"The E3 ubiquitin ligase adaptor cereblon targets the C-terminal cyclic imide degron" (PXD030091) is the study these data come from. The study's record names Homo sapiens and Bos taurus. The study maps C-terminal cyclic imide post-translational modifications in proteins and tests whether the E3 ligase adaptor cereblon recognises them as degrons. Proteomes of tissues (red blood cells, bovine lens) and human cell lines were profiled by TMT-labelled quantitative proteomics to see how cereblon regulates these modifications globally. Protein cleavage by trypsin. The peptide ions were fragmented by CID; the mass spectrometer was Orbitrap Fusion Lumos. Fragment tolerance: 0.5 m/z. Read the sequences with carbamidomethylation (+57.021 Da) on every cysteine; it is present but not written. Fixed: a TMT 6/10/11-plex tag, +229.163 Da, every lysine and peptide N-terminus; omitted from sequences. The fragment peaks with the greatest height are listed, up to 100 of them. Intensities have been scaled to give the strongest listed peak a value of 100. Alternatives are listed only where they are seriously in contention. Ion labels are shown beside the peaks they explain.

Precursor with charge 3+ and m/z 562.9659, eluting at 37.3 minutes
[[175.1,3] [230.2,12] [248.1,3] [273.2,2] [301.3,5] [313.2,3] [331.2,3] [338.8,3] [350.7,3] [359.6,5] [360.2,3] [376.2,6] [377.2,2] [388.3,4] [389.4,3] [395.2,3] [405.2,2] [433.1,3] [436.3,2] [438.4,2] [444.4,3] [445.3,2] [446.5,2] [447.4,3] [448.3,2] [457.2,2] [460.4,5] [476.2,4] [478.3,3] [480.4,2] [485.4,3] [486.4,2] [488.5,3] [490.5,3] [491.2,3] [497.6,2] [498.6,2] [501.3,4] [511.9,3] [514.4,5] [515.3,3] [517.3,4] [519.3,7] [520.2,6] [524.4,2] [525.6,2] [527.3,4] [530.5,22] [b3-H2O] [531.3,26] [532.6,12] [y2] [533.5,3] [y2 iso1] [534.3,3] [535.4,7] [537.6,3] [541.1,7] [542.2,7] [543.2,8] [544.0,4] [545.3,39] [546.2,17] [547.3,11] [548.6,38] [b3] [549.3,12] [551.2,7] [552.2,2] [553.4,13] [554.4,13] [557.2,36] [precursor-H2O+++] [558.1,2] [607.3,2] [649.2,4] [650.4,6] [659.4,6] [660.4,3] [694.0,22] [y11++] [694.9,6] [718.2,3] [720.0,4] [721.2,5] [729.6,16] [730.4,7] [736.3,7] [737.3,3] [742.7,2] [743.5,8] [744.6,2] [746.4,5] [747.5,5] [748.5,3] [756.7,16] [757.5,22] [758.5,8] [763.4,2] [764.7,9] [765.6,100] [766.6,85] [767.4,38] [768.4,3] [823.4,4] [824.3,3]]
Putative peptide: ASCTSSTSGSKR (confidence 99%)
Modified residues: only the fixed ones; Monoisotopic mass: 1685.8772 Da; Backbone bonds with an ion: 3 of 11; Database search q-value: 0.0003; Protein match: Glycogen [starch] synthase, muscle (GYS1, P13807); Residues whose order the peaks leave open: S2-C3, T4-S10, K11-R12